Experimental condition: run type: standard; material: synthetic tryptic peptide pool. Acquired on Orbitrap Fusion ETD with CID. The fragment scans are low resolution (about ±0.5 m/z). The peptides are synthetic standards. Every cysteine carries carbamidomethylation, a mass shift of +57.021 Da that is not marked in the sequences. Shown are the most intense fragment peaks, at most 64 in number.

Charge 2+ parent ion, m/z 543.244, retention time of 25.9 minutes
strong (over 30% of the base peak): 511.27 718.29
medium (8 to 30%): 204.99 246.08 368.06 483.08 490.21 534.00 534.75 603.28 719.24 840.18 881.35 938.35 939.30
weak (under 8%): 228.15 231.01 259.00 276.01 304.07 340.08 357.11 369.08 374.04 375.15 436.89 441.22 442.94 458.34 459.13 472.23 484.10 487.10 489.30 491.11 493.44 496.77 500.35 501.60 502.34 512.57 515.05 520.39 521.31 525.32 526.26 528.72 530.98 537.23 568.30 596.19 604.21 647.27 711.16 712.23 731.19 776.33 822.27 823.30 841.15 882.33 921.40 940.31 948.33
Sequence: M[+15.9949]GYDIDEVK
ID confidence: very high, 99%
PTMs: oxidation on M1 | Theoretical neutral mass: 1084.4747 Da | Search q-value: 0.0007
Fragment annotation: 204.99 b2, 246.08 y2, 340.08 a3, 357.11 y3-H2O, 368.06 b3, 369.08 b3 iso1, 375.15 y3, 441.22 y7++, 483.08 b4, 484.10 b4 iso1, 490.21 y4, 491.11 y4 iso1, 534.00 precursor-H2O++, 596.19 b5, 603.28 y5, 604.21 y5 iso1, 711.16 b6, 712.23 b6 iso1, 718.29 y6, 719.24 y6 iso1, 822.27 b7-H2O, 823.30 b7-H2O iso1, 840.18 b7, 841.15 b7 iso1, 881.35 y7, 882.33 y7 iso1, 938.35 y8